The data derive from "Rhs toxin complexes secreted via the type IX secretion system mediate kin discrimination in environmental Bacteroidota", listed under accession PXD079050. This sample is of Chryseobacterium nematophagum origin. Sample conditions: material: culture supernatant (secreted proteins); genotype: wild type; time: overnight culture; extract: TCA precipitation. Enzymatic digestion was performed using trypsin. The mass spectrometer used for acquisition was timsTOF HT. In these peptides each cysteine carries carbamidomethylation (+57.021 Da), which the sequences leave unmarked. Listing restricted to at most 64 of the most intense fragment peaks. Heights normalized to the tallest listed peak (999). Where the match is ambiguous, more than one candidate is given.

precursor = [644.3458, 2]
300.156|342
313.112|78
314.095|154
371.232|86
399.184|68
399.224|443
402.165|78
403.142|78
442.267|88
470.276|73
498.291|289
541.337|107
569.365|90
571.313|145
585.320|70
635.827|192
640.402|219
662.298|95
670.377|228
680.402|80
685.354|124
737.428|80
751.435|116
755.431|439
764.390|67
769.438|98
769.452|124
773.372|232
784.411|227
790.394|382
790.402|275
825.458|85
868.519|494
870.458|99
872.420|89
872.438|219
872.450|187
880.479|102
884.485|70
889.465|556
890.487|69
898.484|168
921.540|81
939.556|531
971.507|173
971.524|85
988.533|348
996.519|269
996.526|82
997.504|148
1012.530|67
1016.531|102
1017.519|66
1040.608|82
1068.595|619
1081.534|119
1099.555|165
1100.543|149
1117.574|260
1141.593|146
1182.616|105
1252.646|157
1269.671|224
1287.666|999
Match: GLEVVKELAENS
P(correct): 99%
Calculated mass: 1286.6718 Da
Explained intensity: 53%
Backbone bonds with an ion: 9 of 11
Measured neutral mass: 1286.677 Da
Assigned peaks: [(300.156, "b3"), (371.232, "a4"), (399.224, "b4"), (402.165, "y4-H2O"), (403.142, "y4-NH3"), (442.267, "int KELA"), (470.276, "b9++"), (498.291, "b5"), (635.827, "parent-NH3++"), (662.298, "y6"), (737.428, "b7-H2O"), (755.431, "b7"), (773.372, "y7-NH3"), (790.394, "y7"), (868.519, "b8"), (872.438, "y8-NH3"), (889.465, "y8"), (921.540, "b9-H2O"), (939.556, "b9"), (971.507, "y9-NH3"), (988.533, "y9"), (1068.595, "b10"), (1099.555, "y10-H2O"), (1100.543, "y10-NH3"), (1117.574, "y10")]